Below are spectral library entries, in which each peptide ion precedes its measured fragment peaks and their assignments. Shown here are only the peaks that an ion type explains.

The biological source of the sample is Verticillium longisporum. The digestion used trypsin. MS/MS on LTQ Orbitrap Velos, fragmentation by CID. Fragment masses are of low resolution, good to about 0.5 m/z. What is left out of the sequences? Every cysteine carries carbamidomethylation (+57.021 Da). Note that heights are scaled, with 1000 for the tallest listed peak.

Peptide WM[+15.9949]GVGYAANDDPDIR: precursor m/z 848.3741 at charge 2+
288.28(519) y2
333.89(101) b2
403.11(99) y3
500.43(1000) y4
682.13(117) a6 or y13++
692.37(108) b6-H2O
710.41(185) b6
730.32(120) y6
781.30(318) b7
782.17(187) b7 13C
834.26(223) b8-H2O
915.54(396) y8
986.38(282) y9
1081.25(298) b10
1149.67(172) y10
1150.60(98) y10 13C
1178.47(99) b11-H2O
1179.30(266) b11-NH3
1196.39(783) b11
1206.62(750) y11
1362.57(424) y13
1408.51(664) b13
1409.48(97) b13 13C
1503.54(215) b14-H2O
Match probability: 0.99